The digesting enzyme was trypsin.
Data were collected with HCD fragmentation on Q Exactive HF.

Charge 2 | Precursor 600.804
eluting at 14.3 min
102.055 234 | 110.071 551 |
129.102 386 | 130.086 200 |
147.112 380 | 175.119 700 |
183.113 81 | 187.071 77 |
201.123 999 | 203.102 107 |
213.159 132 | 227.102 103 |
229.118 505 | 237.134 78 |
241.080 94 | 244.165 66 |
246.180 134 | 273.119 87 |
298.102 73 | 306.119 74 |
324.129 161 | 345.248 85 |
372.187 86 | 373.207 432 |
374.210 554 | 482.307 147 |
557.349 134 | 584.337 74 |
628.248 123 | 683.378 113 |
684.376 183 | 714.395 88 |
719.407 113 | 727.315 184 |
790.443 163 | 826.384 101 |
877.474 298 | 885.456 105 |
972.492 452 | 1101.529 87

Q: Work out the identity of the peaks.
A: 147.112 [y1]; 246.180 [y2]; 345.248 [y3]; 482.307 [y4]; 714.395 [y6]; 885.456 [y8]; 972.492 [y9]; 1101.529 [y10]; 229.118 [b2]; 129.102 [y1-H2O]; 130.086 [y1-NH3]; 201.123 [a2]; 237.134 [internal HV]; 273.119 [internal GNT]; 102.055 [immonium E]; 110.071 [immonium H]

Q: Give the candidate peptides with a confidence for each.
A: VESGNTMHVVK
How sure: near certain

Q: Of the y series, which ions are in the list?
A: y1, y2, y3, y4, y6, y8, y9 and y10.

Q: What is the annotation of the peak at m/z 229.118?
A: m/z 229.118, ion b2, the first 2 residues (VE), charge 1+.

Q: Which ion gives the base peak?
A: m/z 201.123 is due to a2, that is, the first 2 residues (VE), charge 1+, minus CO.

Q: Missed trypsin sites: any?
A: No site was missed.